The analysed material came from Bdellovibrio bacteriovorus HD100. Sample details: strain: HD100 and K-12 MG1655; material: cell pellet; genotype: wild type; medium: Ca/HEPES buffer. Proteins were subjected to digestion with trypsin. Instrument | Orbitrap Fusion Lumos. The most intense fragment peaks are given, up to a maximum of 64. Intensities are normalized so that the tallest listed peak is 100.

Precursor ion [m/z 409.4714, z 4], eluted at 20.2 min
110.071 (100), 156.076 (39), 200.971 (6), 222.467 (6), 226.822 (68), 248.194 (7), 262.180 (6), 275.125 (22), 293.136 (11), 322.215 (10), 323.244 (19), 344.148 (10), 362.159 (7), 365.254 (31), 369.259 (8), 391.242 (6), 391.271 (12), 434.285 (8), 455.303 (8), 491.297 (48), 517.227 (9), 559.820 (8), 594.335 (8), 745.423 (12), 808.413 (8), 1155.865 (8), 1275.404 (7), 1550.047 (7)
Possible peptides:
* [+304.2071]-K[+304.2071]EDHSHHH (high, 99%)
Modified residues: a TMTpro tag on the N-terminus and a TMTpro tag on K1
Precursor error: -0.3 ppm
Bonds covered: 5 of 7
Species: Bdellovibrio bacteriovorus
Residues whose order the peaks leave open: E2-D3, S5-H6
Interpreted peaks:
m/z 156.076: y1
m/z 293.136: y2
m/z 517.227: y4
m/z 369.259: b1(2+)
m/z 491.297: b3(2+)
m/z 559.820: b4(2+)
m/z 275.125: y2-18
m/z 594.335: b5-18(2+)
m/z 344.148: int. HSH-18
m/z 362.159: int. HSH
m/z 110.071: immonium H